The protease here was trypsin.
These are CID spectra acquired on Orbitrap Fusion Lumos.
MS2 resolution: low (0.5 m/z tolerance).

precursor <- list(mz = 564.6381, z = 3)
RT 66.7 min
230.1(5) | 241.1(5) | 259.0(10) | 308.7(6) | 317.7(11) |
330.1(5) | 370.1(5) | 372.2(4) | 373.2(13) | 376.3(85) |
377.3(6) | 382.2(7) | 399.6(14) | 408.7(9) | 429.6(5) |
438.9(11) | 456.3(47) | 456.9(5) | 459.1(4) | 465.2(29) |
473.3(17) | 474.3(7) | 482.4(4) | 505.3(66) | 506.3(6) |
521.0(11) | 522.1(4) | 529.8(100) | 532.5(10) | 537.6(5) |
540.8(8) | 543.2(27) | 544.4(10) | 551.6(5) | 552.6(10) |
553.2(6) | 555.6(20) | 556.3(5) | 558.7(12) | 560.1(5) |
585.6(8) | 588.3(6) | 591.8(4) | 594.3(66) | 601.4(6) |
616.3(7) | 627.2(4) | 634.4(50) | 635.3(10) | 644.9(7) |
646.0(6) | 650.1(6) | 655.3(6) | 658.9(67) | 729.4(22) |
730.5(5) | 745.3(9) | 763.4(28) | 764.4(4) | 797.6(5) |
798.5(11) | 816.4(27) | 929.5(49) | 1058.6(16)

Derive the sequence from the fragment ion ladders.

The uncharged mass of the precursor at m/z 564.6381 (3+) is 1690.892 Da.

Here is the y series, read from the C-terminus and starting from water plus a proton (19.018):
y1 376.3: +357.3 = K(+229.16)
y2 505.3: +129.0 = E
y3 634.4: +129.1 = E
y4 763.4: +129.0 = E
From: last y ion; to: whole peptide (MH+); difference: 928.5 = residues not identified by this step

b ladder from the N-terminus, baseline proton = 1.007:
b? 543.2: +542.2 = residues not identified by this step
b? 729.4: +186.2 = W
b? 816.4: +87.0 = S
b? 929.5: +113.1 = L/I
b? 1058.6: +129.1 = E
What remains between the final b ion and the whole peptide (MH+, less water)? 615.3 = residues not identified by this step

What the steps support is [542.2]WSLEEEK[TMT6plex]; they leave the rest open. Each L may be isoleucine.

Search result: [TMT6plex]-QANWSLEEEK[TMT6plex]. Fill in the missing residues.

[TMT6plex]-QAN accounts for the 542.2 gap (calc. 542.302).
The whole peptide comes to 1690.893 Da, against 1690.892 measured.

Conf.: 99%
Fragment matches: y3^2 at 317.7; y1 at 376.3; y1 iso1 at 377.3; b5^2 at 408.7; y5^2 at 438.9; b6-18^2 at 456.3; b6^2 at 465.2; y6-18^2 at 473.3; y6^2 at 482.4; y2 at 505.3; y2 iso1 at 506.3; b7-18^2 at 521.0; b7^2 at 529.8; b3 at 543.2; b3 iso1 at 544.4; precursor-18^3 at 558.7; b8^2 at 594.3; y3-18 at 616.3; y3 at 634.4; y3 iso1 at 635.3; b9^2 at 658.9; b4 at 729.4; b4 iso1 at 730.5; y4-18 at 745.3; y4 at 763.4; y4 iso1 at 764.4; b5-18 at 798.5; b5 at 816.4; b6 at 929.5; b7 at 1058.6